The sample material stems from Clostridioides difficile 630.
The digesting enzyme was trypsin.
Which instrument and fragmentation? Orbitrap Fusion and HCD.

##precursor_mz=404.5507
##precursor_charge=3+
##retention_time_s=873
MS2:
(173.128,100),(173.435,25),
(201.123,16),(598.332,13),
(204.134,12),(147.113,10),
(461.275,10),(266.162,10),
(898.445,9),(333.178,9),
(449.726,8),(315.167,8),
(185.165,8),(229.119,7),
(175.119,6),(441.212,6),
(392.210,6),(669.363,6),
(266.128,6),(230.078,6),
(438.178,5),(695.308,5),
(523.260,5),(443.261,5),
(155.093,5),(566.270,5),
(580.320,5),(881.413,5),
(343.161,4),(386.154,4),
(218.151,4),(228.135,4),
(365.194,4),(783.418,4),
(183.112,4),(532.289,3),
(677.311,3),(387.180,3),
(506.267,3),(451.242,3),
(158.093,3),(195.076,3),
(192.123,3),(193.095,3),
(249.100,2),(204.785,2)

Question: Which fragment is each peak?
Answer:
- 147.113: y1 +K
- 204.134: y2 +G
- 333.178: y3 +E
- 461.275: y4 +K
- 598.332: y5 +H
- 669.363: y6 +A
- 783.418: y7 +N
- 392.210: y7++
- 898.445: y8 +D
- 449.726: y8++
- 506.267: y9++ +I
- 201.123: b2 +TV
- 315.167: y3-H2O
- 443.261: y4-H2O
- 580.320: y5-H2O
- 881.413: y8-NH3
- 441.212: y8-NH3++
- 183.112: b2-H2O
- 173.128: a2
- 229.119: internal ID
- 230.078: internal DN
- 266.162: internal HK
- 343.161: internal IDN
- 438.178: internal DNAH
- 451.242: internal NAHK

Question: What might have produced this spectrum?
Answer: TVIDNAHKEGK
Match probability: 0.99
Alternatives: n/a

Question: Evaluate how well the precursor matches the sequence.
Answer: The theoretical value, m/z 404.5508, yields a relative error of -0.3 ppm.

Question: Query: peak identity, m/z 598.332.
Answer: It is y5 at m/z 598.332: the last 5 residues (HKEGK), charge 1+.

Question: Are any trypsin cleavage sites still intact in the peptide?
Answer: Yes: after K8 (1 in all).

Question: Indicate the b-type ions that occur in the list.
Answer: b2.